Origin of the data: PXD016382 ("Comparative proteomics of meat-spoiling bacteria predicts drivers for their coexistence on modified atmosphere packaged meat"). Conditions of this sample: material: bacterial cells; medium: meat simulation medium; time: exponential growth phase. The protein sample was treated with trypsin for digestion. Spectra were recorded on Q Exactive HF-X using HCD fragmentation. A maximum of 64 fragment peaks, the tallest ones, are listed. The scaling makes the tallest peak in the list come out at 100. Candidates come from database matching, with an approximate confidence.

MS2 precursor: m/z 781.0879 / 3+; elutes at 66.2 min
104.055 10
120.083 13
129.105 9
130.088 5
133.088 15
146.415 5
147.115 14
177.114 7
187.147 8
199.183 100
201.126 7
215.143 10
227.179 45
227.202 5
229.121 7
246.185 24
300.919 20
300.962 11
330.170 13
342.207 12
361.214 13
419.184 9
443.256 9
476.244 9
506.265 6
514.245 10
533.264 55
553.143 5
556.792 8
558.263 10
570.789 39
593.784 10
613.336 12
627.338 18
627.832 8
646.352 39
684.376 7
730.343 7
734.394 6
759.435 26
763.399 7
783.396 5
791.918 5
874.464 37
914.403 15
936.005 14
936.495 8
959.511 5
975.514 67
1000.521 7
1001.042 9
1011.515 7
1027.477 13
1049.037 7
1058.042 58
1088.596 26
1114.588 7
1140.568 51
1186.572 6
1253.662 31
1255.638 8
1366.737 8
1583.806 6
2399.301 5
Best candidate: LIDEGRTPEEILTDILGDDVK
How sure: confident, 99%
Modifications: none
Chemical formula: C101H169N25O38
Matched intensity: 77%
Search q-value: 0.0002
Source protein: 33 kDa chaperonin (hslO, A0A1D2KFB8)
Residues: 206-226
Taxon: Brochothrix thermosphacta
Observed mass: 2340.242 Da
Matched peaks:
104.055 10 ?
120.083 13 ?
129.105 9 y1-H2O
130.088 5 y1-NH3
133.088 15 ?
146.415 5 ?
147.115 14 y1
177.114 7 ?
187.147 8 internal LT-CO
199.183 100 a2
201.126 7 internal ID-CO
215.143 10 internal LT
227.179 45 b2
227.202 5 ?
229.121 7 internal ID
246.185 24 y2
300.919 20 ?
300.962 11 ?
330.170 13 internal LTD
342.207 12 b3
361.214 13 y3
419.184 9 ?
443.256 9 internal ILTD
476.244 9 y4
506.265 6 b9^2
514.245 10 ?
533.264 55 y5
553.143 5 ?
556.792 8 ?
558.263 10 ?
570.789 39 b10^2
593.784 10 ?
613.336 12 ?
627.338 18 b11^2
627.832 8 ?
646.352 39 y6
684.376 7 b6
730.343 7 ?
734.394 6 b13^2
759.435 26 y7
763.399 7 ?
783.396 5 b14-NH3^2
791.918 5 b14^2
874.464 37 y8
914.403 15 ?
936.005 14 y17^2
936.495 8 ?
959.511 5 ?
975.514 67 y9
1000.521 7 y18^2
1001.042 9 ?
1011.515 7 b9
1027.477 13 ?
1049.037 7 y19-H2O^2
1058.042 58 y19^2
1088.596 26 y10
1114.588 7 y20^2
1140.568 51 b10
1186.572 6 ?
1253.662 31 b11
1255.638 8 ?
1366.737 8 b12
1583.806 6 ?
2399.301 5 ?